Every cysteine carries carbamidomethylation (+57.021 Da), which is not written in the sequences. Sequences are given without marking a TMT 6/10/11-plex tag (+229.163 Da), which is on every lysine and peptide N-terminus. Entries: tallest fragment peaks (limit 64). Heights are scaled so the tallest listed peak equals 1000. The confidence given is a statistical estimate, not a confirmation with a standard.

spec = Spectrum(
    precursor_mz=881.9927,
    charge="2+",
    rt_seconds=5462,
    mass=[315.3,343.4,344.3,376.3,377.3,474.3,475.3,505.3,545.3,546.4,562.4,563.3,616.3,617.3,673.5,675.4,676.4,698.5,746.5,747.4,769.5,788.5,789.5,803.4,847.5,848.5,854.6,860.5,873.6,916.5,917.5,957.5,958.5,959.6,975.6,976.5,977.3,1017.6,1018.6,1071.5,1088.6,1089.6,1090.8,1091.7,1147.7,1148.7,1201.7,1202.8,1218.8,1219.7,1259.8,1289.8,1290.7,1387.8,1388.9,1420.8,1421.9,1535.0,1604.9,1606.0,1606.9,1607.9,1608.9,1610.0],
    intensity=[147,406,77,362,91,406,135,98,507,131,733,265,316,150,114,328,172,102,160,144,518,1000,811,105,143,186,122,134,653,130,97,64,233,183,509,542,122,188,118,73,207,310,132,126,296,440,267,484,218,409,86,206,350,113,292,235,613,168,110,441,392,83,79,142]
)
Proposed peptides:
#1 IMAAGDQTALGEK - tentative, 50%
#2 IMAAGDQTAIGEK - tentative, 50%
Precursor neutral mass: 1761.971 Da
Peak labels for the first candidate: 376.3: y1 | 505.3: y2 | 562.4: y3 | 675.4: y4 | 746.5: y5 | 847.5: y6 | 975.6: y7 | 1147.7: y9 | 1218.8: y10 | 1289.8: y11 | 1420.8: y12 | 343.4: b1 | 474.3: b2 | 545.3: b3 | 616.3: b4 | 673.5: b5 | 788.5: b6 | 916.5: b7 | 1017.6: b8 | 1088.6: b9 | 1201.7: b10 | 1387.8: b12 | 957.5: y7-H2O | 958.5: y7-NH3 | 1071.5: b9-NH3 | 315.3: a1 | 377.3: y1 13C | 475.3: b2 13C | 546.4: b3 13C | 563.3: y3 13C | 617.3: b4 13C | 676.4: y4 13C | 917.5: b7 13C | 959.6: y7-NH3 13C | 1018.6: b8 13C

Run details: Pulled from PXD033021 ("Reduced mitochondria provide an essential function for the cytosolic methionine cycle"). Species sampled: Paratrimastix pyriformis. The sample: material: cells; tmt channels: differential centrifugation subcellular fractions (LOPIT). The protease here was trypsin. The instrument in this experiment was Orbitrap Fusion; ions were fragmented by CID. Fragment m/z values are accurate only to about 0.5.